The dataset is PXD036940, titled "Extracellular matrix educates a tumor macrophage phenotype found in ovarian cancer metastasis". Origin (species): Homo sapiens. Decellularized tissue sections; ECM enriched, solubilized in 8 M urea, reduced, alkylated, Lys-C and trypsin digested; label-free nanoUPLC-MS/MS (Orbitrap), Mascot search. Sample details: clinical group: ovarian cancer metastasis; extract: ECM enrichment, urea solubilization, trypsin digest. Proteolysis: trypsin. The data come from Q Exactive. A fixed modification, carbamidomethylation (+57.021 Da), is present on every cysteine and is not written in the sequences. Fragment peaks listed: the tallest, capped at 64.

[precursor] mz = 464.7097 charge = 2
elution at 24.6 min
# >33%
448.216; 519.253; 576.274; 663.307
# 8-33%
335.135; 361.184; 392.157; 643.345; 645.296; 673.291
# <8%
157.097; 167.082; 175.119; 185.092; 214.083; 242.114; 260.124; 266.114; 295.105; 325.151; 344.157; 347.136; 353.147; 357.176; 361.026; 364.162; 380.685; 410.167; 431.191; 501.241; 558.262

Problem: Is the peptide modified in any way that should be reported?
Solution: Yes, it carries cyclisation to pyroglutamate on the N-terminus.

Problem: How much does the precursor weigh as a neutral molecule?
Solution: 927.405 Da, i.e. (m/z − 1.00728) × 2.

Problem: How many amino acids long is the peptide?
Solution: 10 residues long.

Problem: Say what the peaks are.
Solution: 175.119 -> y1 | 361.184 -> y3 | 448.216 -> y4 | 519.253 -> y5 | 576.274 -> y6 | 663.307 -> y7 | 380.685 -> y8^2+ | 266.114 -> b3 | 353.147 -> b4 | 410.167 -> b5 | 344.157 -> y3-NH3 | 431.191 -> y4-NH3 | 501.241 -> y5-H2O | 558.262 -> y6-H2O | 645.296 -> y7-H2O | 335.135 -> b4-H2O | 392.157 -> b5-H2O | 325.151 -> a4 | 157.097 -> int PS-CO | 167.082 -> int PS-H2O | 185.092 -> int PS | 242.114 -> int GPS

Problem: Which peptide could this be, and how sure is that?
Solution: (-17.03)-QGPSGASGER
Match probability: 0.99
Other contenders: none close

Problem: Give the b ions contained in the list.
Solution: b3, b4 and b5.

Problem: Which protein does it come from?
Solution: Collagen alpha-1(I) chain (COL1A1, P02452), residues 985 to 994.

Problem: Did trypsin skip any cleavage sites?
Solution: No.

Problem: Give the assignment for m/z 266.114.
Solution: The ion b3 accounts for m/z 266.114: the first 3 residues (QGP), charge 1+.